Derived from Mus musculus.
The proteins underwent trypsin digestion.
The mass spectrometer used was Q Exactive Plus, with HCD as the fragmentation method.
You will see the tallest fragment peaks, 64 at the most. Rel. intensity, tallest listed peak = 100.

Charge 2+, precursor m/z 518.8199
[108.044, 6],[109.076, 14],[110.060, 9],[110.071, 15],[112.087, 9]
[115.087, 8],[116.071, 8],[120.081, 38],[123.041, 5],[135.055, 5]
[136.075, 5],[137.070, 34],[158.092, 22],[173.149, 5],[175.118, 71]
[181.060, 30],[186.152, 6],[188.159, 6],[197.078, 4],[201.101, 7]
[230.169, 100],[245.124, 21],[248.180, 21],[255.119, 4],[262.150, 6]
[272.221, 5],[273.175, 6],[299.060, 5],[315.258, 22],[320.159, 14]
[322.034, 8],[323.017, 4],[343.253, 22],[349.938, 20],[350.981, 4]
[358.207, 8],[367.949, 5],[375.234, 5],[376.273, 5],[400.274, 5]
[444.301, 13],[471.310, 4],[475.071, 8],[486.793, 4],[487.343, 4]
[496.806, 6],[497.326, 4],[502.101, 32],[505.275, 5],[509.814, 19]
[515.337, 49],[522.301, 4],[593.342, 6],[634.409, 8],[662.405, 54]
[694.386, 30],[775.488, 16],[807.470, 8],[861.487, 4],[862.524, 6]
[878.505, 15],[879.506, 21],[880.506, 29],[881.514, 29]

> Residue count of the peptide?
Residue count: 7.

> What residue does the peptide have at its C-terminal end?
That is arginine (R).

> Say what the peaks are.
imm. R-17 = 112.087; imm. F = 120.081; y1-17 = 158.092; y1 = 175.118; cleaved tag = 230.169; y2-17 = 245.124; y2 = 262.150; a1 = 315.258; internal TAF = 320.159; b1 = 343.253; y3-17 = 358.207; y3 = 375.234; b2 = 444.301; a3 = 487.343; b3-18 = 497.326; y4-17 = 505.275; parent-18^2+ = 509.814; b3 = 515.337; y4 = 522.301; y5 = 593.342; a4 = 634.409; b4 = 662.405; y6 = 694.386; b5 = 775.488; b6 = 862.524

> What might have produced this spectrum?
1) (+229.16)-ITAFLSR (confidence 0.99)

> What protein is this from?
URB2 ribosome biogenesis 2 homolog (S. cerevisiae) (Urb2, E9Q7L1), residues 1026 to 1032.

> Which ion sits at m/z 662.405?
The peak at m/z 662.405 belongs to b4, i.e. the first 4 residues (ITAF), charge 1+.

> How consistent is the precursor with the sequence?
By calculation the m/z is 518.8213, which means an error of -2.6 ppm.

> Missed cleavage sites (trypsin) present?
It has none.